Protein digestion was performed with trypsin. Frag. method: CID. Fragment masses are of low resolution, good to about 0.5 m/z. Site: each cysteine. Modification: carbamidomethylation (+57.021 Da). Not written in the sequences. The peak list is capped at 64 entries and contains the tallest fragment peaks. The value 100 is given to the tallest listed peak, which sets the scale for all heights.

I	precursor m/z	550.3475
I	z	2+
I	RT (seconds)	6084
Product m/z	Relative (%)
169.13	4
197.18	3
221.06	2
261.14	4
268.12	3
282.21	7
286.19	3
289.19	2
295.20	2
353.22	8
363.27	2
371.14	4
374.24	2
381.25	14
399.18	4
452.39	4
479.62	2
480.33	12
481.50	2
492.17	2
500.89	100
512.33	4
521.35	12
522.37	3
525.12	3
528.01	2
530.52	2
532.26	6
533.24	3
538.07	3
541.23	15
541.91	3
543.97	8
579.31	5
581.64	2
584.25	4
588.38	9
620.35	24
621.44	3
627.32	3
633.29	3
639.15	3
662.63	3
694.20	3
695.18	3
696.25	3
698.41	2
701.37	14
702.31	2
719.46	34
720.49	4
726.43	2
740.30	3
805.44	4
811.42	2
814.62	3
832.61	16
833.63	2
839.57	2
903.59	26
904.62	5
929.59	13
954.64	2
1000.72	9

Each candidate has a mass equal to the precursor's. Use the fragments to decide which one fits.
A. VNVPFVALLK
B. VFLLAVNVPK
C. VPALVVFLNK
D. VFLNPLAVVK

Option: C; peptide: VPALVVFLNK.

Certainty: very strong
Fragment ions: a2 = 169.13; b2 = 197.18; y2 = 261.14; b3 = 268.12; a4 = 353.22; b4-H2O = 363.27; y3 = 374.24; b4 = 381.25; b5 = 480.33; b5 isotope = 481.50; y9 2+ = 500.89; y4 = 521.35; y4 isotope = 522.37; precursor-H2O 2+ = 541.23; b6 = 579.31; y5 = 620.35; y5 isotope = 621.44; y6 = 719.46; y6 isotope = 720.49; b7 = 726.43; y7 = 832.61; y7 isotope = 833.63; b8 = 839.57; y8 = 903.59; y8 isotope = 904.62; y9 = 1000.72